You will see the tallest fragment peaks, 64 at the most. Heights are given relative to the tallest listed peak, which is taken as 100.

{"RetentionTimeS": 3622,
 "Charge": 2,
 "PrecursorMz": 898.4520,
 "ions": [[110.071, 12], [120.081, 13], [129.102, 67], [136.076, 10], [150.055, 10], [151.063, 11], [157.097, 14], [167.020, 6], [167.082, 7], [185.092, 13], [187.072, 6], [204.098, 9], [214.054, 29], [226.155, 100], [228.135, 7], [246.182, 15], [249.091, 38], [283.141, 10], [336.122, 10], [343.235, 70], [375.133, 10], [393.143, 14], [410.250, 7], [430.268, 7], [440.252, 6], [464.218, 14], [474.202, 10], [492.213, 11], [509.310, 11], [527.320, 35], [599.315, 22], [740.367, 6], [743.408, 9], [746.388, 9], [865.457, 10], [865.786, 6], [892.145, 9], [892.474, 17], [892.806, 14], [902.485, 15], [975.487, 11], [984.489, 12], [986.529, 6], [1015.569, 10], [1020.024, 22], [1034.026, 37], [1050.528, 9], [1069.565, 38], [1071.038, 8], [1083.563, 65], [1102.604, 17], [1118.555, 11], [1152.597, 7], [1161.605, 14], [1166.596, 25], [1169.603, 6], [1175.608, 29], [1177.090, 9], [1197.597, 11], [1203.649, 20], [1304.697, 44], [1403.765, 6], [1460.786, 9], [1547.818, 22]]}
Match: TM[Oxidation]SGVTTSLRFPGQLNA, 99%
Modifications: oxidation on M2; Theoretical neutral mass: 1794.8934 Da; Intensity explained: 32%; Bonds covered: 12 of 16; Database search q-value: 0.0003; Observed mass: 1794.889 Da
Identified fragments:
120.08: imm. F
185.09: b2-CH4SO
187.07: y2-NH3
204.10: y2
249.09: b2
283.14: int(PGQ)
336.12: b3
375.13: b4-H2O
393.14: b4
464.22: a5
474.20: b5-H2O
492.21: b5
599.32: y6
740.37: b14(2+)
746.39: y7
902.49: y8
986.53: b10-CH4SO
1015.57: y9
1050.53: b10
1102.60: y10
1169.60: a11
1197.60: b11
1203.65: y11
1304.70: y12
1403.77: y13
1460.79: y14
1547.82: y15

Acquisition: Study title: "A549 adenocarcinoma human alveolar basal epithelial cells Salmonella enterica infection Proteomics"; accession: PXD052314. The study covers Escherichia coli and Homo sapiens. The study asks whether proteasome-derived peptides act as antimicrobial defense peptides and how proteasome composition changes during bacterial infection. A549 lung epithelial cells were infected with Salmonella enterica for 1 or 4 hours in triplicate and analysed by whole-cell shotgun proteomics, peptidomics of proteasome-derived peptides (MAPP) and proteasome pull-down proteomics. Experimental condition: strain: A549; material: cells. Enzyme field: none; sample not digested. Instrument: Orbitrap Exploris 480, HCD.